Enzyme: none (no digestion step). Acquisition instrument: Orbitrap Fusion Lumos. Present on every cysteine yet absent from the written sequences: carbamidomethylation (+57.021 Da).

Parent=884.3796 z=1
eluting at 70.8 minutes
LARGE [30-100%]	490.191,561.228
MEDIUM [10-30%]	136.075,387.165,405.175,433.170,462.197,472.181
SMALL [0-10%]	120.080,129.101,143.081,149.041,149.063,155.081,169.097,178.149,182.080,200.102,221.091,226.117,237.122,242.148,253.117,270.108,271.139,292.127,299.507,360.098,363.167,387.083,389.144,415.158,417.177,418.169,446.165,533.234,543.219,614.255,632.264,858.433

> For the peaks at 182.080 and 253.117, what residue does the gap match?
The gap comes to 71.037. The residue that fits is alanine (A), residue mass 71.037.

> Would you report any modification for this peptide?
Yes. The peptide carries the following: cyclisation to pyroglutamate on the N-terminus.

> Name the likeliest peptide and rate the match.
#1 [Gln->pyro-Glu]-QGTYGAAAY | 99%

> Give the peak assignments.
y1 182.080; y2 253.117; b3 270.108; b4 433.170; b5 490.191; b6 561.228; b7 632.264; b4-H2O 415.158; b5-H2O 472.181; b6-H2O 543.219; b7-H2O 614.255; a4 405.175; a5 462.197; a6 533.234; int(AA) 143.081; int(GAA) 200.102; int(YG) 221.091; int(GAAA) 271.139; int(YGA) 292.127; int(YGAA) 363.167; immonium Y 136.075

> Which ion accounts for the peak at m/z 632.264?
What appears at m/z 632.264 is b7, namely the first 7 residues (QGTYGAA), charge 1+.

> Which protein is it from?
Probable ATP-dependent RNA helicase DDX17 (DDX17, Q92841, Homo sapiens), residues 637 to 645.

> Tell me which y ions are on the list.
y1 and y2.